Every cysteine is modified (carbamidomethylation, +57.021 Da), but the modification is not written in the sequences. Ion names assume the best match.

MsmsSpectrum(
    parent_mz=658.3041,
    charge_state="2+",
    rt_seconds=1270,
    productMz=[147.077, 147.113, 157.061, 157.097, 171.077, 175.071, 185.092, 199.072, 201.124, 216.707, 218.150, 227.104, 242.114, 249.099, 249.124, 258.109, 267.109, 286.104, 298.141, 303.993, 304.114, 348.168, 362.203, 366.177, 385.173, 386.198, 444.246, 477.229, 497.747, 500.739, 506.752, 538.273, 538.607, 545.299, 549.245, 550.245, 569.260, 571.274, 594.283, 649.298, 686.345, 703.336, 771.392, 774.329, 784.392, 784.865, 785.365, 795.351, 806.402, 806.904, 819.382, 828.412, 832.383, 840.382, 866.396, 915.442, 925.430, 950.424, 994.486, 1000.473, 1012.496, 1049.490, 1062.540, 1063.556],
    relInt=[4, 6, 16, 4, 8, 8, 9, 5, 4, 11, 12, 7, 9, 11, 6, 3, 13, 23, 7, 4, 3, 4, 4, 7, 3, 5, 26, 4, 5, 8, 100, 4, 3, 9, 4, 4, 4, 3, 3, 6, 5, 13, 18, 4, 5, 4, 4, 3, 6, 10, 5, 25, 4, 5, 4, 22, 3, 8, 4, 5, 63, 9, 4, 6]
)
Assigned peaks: 147.077 is a(2), 147.113 is y(1), 157.061 is b(2)-H2O, 157.097 is int. PS-CO, 175.071 is b(2), 185.092 is int. PS, 201.124 is y(2)-NH3, 218.150 is y(2), 227.104 is int. EP, 242.114 is int. PSG, 286.104 is b(3)-H2O, 298.141 is int. PEA, 304.114 is b(3), 385.173 is int. GPET, 386.198 is y(7)++, 444.246 is y(4), 497.747 is y(10)-H2O++, 506.752 is y(10)++, 545.299 is y(5), 569.260 is int. PSGPET, 571.274 is y(11)++, 649.298 is precursor-H2O++, 771.392 is y(7), 828.412 is y(8), 915.442 is y(9), 994.486 is y(10)-H2O, 1012.496 is y(10)
Best hit: SSEPSGPETPEAK 99%
Mods: none
Share of listed intensity explained: 66%
Cleavages seen: 9 of 12
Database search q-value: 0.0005
Protein match: Bifunctional glutamate/proline--tRNA ligase (EPRS1, A0AAA9TMZ2)
Precursor neutral mass: 1314.594 Da

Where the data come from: Sample origin: Bos taurus. The sample: material: testes parenchyma. The digesting enzyme was trypsin. Setup: Q Exactive, HCD.